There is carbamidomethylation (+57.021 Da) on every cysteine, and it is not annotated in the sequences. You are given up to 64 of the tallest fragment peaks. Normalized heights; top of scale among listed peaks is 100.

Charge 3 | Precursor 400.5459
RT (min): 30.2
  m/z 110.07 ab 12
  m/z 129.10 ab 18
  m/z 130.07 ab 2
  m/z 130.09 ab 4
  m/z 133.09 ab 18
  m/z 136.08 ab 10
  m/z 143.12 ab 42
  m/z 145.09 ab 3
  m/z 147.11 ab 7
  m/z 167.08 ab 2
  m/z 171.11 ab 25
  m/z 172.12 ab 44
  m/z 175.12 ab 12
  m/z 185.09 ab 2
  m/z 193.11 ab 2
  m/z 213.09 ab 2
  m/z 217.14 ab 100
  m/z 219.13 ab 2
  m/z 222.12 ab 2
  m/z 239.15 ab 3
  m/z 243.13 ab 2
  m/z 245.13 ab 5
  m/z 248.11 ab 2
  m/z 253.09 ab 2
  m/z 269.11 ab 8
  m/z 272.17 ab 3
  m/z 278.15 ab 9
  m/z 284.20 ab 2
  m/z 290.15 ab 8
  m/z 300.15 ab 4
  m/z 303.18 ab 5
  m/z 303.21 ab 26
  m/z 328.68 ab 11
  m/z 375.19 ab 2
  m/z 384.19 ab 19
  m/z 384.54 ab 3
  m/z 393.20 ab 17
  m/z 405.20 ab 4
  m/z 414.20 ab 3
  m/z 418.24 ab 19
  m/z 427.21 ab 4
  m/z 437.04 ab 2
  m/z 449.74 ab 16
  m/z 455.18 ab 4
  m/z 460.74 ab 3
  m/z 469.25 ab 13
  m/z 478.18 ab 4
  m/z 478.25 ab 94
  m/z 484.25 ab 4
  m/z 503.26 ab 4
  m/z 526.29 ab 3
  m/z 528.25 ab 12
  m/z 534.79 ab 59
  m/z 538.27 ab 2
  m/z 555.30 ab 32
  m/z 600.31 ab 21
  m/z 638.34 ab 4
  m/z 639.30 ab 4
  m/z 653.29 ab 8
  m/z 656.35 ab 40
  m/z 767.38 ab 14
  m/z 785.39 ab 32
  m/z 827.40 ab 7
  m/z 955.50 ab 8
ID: MLGLETHDRK
ID confidence: firm
Molecular formula: C50H86N16O16S; Matched intensity: 75%; Cleavages seen: 9 of 9; Protein match: COP9 signalosome complex subunit 5 (COPS5, Q92905); Position in protein: 286-295; Protein's organism: Homo sapiens; Neutral mass: 1198.616 Da
Identified fragments: 110.07 (immonium H), 129.10 (y1-18), 130.09 (y1-17), 143.12 (LG-28 internal), 147.11 (y1), 171.11 (LG internal), 217.14 (a2), 243.13 (LE internal), 245.13 (b2), 253.09 (HD internal), 278.15 (y4^2+), 284.20 (LGL internal), 300.15 (GLE internal), 303.21 (y2), 328.68 (y5^2+), 384.19 (y6-18^2+), 393.20 (y6^2+), 418.24 (y3), 449.74 (y7^2+), 469.25 (y8-18^2+), 478.25 (y8^2+), 526.29 (y9-17^2+), 534.79 (y9^2+), 538.27 (y4-17), 555.30 (y4), 638.34 (y5-18), 656.35 (y5), 767.38 (y6-18), 785.39 (y6), 955.50 (y8)

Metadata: The origin of the sample is Homo sapiens. Tandem mass spectra were obtained by HCD.